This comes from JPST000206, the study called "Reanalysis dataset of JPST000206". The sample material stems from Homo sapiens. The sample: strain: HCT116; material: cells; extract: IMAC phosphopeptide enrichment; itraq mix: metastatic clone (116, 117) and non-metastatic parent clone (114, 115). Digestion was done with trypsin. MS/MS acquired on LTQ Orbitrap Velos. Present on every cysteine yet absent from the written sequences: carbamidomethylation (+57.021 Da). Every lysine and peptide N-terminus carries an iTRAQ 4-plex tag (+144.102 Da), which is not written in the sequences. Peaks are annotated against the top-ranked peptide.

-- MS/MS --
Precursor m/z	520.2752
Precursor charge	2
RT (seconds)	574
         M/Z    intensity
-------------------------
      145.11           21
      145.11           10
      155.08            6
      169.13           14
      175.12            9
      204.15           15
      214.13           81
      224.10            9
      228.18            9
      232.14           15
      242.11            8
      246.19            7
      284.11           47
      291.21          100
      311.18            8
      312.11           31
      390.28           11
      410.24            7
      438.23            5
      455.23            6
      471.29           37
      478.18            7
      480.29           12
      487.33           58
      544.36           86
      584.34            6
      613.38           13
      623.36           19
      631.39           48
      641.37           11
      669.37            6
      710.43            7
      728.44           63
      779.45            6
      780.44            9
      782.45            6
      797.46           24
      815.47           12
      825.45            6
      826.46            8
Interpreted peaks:
155.08,internal GP
224.10,internal PSG-18
242.11,internal PSG
284.11,a1
291.21,y1
311.18,b2-98
312.11,b1
390.28,y2
438.23,internal PSGPV
455.23,b4-98
471.29,p-98^2+
478.18,b3-18
487.33,y3
544.36,y4
613.38,y5-18
631.39,y5
710.43,y6-18
728.44,y6
Suggested sequence: S(ph)PSGPVK [99%]
Modified residues: phosphorylation on S1 | Calculated monoisotopic mass: 1038.5354 Da | Mass error: +0.4 ppm | Explained intensity: 64% | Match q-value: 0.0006 | From protein: Ashwin (C2orf49, Q9BVC5) | Residues: 182-188 | Protein's organism: Homo sapiens | Measured neutral mass: 1038.536 Da